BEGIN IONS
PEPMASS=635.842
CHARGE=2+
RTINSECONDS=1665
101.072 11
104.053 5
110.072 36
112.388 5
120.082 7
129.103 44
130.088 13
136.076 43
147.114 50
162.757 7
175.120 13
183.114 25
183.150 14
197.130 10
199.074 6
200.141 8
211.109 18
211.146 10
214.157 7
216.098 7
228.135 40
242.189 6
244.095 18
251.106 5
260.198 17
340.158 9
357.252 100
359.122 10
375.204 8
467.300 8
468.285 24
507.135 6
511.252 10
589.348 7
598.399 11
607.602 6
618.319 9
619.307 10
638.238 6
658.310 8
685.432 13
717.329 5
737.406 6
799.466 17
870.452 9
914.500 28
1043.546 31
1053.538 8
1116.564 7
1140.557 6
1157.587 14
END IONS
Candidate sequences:
- LNEDNSLQPLK | fairly high
PTMs: none | Elemental formula: C54H91N15O20 | Calculated mass: 1269.6565 Da | Explained intensity: 65% | Cleavages seen: 9 of 10 | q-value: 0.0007 | From protein: Probable NADPH:adrenodoxin oxidoreductase, mitochondrial (ARH1, P48360) | Position in protein: 335-345 | Organism: Saccharomyces cerevisiae | Neutral mass: 1269.669 Da | Order not shown by the fragments: L7-Q8
Explained peaks:
| m/z | ion |
|---|---|
| 357.252 | y3 |
| 147.114 | y1 |
| 129.103 | y1-H2O |
| 228.135 | b2 |
| 1043.546 | y9 |
| 914.500 | y8 |
| 468.285 | y4-NH3 |
| 244.095 | internal-NE |
| 211.109 | b2-NH3 |
| 799.466 | y7 |
| 260.198 | y2 |
| 1157.587 | y10 |
| 183.150 | internal-PL-CO |
| 685.432 | y6 |
| 130.088 | y1-NH3 |
| 598.399 | y5 |
| 101.072 | immonium Q |
| 211.146 | internal-PL |
| 359.122 | internal-NED |
| 200.141 | a2 |
| 467.300 | y4-H2O |
| 216.098 | internal-NE-CO |
| 1140.557 | y10-NH3 |
| 242.189 | y2-H2O |

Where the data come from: The sample is from Saccharomyces cerevisiae. Recorded for this sample: material: mitochondria; genotype: wild type; method: Orbitrap Exploris 480, DDA positive mode. Protein digestion was performed with trypsin. The peptide ions were fragmented by HCD.